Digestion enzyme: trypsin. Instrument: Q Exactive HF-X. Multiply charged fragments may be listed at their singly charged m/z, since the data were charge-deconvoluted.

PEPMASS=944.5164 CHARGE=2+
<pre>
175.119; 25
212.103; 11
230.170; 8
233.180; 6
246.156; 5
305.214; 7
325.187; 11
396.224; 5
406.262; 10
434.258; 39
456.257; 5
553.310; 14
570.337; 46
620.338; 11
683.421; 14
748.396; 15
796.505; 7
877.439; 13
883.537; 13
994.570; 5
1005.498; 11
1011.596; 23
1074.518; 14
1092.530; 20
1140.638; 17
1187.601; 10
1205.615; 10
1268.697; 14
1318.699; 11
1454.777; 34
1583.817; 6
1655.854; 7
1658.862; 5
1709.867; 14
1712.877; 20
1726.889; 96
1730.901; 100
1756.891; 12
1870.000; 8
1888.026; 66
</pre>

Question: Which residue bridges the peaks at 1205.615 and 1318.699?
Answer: The spacing of 113.084 matches leucine or isoleucine (L/I), whose residue mass is 113.084.

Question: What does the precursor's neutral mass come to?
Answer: In daltons, 1887.018, from (m/z − 1.00728) × 2.

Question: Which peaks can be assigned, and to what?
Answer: 175.119 [y1 +R], 246.156 [y2 +A], 570.337 [y5 +PNL], 683.421 [y6 +I], 796.505 [y7 +I], 883.537 [y8 +S], 1011.596 [y9 +Q], 1140.638 [y10 +E], 1268.697 [y11 +Q], 1454.777 [y12 +W], 434.258 [b1 +(tmtpro)-E], 620.338 [b2 +W], 748.396 [b3 +Q], 877.439 [b4 +E], 1005.498 [b5 +Q], 1092.530 [b6 +S], 1205.615 [b7 +I], 1318.699 [b8 +I], 456.257 [y4-NH3], 553.310 [y5-NH3], 994.570 [y9-NH3], 1074.518 [b6-H2O], 1187.601 [b7-H2O], 406.262 [a1], 1888.026 [p], 212.103 [internal PN], 325.187 [internal IPN], 396.224 [internal PNLA], 305.214 [whole tag]

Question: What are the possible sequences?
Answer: (tmtpro)-EWQEQSIIPNLAR
Confidence: confident, 99%

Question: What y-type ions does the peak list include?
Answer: y1, y2, y5, y6, y7, y8, y9, y10, y11 and y12.

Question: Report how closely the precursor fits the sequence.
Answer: The calculated m/z equals 944.5160; accordingly, the error equals +0.4 ppm.

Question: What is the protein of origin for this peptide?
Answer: Protein NipSnap homolog 3B (NIPSNAP3B, Q9BS92), residues 108 to 120.